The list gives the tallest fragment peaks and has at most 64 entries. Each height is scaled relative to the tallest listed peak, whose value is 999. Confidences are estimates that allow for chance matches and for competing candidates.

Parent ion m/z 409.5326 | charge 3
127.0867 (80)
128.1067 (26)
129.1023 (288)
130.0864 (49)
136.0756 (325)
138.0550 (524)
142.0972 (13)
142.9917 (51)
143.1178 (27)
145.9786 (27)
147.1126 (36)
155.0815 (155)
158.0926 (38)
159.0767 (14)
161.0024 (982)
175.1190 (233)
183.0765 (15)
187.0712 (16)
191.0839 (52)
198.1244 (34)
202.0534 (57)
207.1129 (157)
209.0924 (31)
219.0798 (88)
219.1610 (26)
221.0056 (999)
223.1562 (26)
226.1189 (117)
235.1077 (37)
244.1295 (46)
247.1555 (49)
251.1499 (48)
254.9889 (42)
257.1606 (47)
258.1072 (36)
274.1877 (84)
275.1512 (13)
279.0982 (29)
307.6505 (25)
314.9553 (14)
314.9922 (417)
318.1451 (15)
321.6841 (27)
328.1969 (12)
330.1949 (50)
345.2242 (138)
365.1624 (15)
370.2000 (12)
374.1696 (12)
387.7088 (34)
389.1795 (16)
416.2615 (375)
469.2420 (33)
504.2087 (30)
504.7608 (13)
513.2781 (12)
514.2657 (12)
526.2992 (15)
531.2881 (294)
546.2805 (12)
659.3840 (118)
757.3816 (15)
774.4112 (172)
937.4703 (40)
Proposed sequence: AM(+15.99)AYDKDAAVR
Estimated confidence: 99%
Modifications: oxidation on M2; Chemical formula: C51H83N15O18S; Mass error: -0.1 ppm; Bonds covered: 9 of 10; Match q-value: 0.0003; Observed mass: 1225.576 Da
Peak annotations: 416.2615 (y4); 136.0756 (Y immonium); 531.2881 (y5); 175.1190 (y1); 774.4112 (y7); 155.0815 (b2-CH4SO); 345.2242 (y3); 659.3840 (y6); 226.1189 (b3-CH4SO); 219.0798 (b2); 274.1877 (y2); 191.0839 (a2); 330.1949 (y6++); 257.1606 (y2-NH3); 937.4703 (y8); 158.0926 (y1-NH3); 258.1072 (internal DAA); 387.7088 (y7++); 469.2420 (y8++); 504.2087 (b5-CH4SO); 321.6841 (y6-NH3++); 389.1795 (b4-CH4SO); 757.3816 (y7-NH3); 504.7608 (y9++); 328.1969 (y3-NH3); 513.2781 (y5-H2O); 514.2657 (y5-NH3)

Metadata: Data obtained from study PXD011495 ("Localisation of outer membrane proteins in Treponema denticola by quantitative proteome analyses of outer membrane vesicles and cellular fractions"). Derived from Treponema denticola ATCC 35405. Proteolysis: trypsin. Recorded with HCD fragmentation (instrument: Q Exactive).